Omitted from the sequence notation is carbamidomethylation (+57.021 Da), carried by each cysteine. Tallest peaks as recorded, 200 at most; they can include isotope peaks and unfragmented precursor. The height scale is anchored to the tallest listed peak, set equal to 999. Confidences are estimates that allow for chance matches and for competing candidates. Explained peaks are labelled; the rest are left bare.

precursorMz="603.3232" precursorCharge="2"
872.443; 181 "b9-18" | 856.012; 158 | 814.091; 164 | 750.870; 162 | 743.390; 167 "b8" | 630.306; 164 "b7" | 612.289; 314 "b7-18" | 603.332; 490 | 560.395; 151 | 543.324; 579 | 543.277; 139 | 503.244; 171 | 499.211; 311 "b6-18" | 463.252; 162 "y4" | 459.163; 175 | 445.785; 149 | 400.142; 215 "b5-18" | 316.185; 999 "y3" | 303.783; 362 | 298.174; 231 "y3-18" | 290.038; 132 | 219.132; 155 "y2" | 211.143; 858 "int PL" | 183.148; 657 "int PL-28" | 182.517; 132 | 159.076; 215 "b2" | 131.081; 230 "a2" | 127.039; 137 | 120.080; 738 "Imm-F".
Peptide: SAGSDVLLFPLS
Probability: 0.90
Modifications: none
Monoisotopic mass: 1204.6340 Da
Matched intensity: 64%
Cleavages seen: 5 of 11
From protein: Aminopeptidase W07G4.4 (LOC116302420, A0A6P8IMG4)
Measured neutral mass: 1204.632 Da
Specificity: one end was not made by the enzyme

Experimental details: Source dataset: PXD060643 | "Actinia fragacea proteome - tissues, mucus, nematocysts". Sample species: Actinia fragacea. Experimental condition: extract: SDT buffer protein extract, trypsin digest. The peptides come from proteins digested with trypsin. Data were collected with HCD fragmentation on Q Exactive HF.